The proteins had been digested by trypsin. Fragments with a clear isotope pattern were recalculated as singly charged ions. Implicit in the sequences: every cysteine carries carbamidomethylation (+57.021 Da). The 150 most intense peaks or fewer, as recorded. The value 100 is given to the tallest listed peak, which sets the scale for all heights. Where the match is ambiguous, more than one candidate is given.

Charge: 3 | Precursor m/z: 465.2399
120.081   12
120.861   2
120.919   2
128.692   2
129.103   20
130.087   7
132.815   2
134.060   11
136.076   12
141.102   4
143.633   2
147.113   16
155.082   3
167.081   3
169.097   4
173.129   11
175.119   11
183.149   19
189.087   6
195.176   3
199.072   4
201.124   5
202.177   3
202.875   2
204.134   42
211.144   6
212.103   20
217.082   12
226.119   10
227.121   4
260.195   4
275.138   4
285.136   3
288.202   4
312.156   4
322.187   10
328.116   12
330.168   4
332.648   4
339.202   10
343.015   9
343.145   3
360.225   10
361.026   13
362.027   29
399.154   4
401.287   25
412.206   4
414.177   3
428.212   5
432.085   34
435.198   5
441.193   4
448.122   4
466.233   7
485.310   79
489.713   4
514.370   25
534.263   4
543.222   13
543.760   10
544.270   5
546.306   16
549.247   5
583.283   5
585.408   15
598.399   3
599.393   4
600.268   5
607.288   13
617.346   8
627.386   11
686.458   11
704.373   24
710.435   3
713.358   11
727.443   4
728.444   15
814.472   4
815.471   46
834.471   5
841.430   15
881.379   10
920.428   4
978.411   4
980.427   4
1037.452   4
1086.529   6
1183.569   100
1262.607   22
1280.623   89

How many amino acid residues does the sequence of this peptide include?
13 residues long.

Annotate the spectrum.
ion	m/z
y1-H2O	129.103
y1-NH3	130.087
y1	147.113
a2	183.149
y2	204.134
b2	211.144
int(PNM)	343.145
y4	360.225
y10²⁺	543.760
y5	546.306
y11-H2O²⁺	583.283
y6	617.346
y7	704.373
y8	841.430
y10	1086.529
y11	1183.569
y12-H2O	1262.607
y12	1280.623

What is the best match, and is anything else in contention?
LPPNMHSAWGVGK
How sure: very strong

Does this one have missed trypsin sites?
The peptide contains none.

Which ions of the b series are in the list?
b2.

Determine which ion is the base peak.
The peak at m/z 1183.569 is assigned to y11, which represents the last 11 residues (PNMHSAWGVGK), charge 1+.